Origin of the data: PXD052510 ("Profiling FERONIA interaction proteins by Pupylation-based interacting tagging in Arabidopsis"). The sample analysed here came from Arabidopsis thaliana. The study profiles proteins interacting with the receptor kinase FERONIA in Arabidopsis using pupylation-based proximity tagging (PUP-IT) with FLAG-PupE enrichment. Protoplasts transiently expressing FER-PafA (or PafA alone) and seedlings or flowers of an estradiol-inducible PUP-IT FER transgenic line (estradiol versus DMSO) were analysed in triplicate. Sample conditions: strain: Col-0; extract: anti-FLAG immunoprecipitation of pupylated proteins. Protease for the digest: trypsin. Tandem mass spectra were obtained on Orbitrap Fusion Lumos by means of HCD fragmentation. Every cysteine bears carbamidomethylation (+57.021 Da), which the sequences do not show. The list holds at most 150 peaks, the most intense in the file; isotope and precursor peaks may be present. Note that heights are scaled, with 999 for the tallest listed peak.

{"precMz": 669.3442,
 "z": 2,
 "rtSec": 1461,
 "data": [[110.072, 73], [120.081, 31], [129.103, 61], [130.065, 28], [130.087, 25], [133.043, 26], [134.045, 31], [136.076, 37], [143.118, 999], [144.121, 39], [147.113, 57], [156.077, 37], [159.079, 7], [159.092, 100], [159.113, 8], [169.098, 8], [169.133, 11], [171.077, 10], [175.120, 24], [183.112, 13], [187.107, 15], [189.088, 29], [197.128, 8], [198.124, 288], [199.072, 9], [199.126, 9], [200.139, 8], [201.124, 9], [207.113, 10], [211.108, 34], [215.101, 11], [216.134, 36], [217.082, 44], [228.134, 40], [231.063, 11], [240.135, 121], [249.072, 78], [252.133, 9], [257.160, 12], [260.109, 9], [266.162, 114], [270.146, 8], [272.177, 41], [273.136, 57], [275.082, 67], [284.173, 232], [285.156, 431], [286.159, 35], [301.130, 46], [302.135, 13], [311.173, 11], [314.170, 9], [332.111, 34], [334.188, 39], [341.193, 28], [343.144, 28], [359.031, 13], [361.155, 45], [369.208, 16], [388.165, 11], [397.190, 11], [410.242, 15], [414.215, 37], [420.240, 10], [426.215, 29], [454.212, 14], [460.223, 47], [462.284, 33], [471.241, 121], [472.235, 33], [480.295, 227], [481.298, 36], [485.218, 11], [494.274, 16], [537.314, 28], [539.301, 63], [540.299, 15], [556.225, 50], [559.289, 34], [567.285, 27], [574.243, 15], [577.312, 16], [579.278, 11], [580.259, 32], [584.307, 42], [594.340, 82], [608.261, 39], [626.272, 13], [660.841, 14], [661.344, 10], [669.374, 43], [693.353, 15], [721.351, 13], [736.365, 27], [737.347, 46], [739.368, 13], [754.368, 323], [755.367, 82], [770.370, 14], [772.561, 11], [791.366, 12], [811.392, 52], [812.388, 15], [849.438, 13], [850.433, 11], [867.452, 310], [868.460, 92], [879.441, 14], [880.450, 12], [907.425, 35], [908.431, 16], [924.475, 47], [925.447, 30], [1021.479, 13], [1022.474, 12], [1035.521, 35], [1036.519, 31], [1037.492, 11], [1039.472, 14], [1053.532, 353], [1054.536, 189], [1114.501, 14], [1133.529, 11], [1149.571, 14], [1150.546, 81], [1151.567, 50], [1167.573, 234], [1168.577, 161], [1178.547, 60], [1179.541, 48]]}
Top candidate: no peptide assigned
Measured neutral mass: 1336.674 Da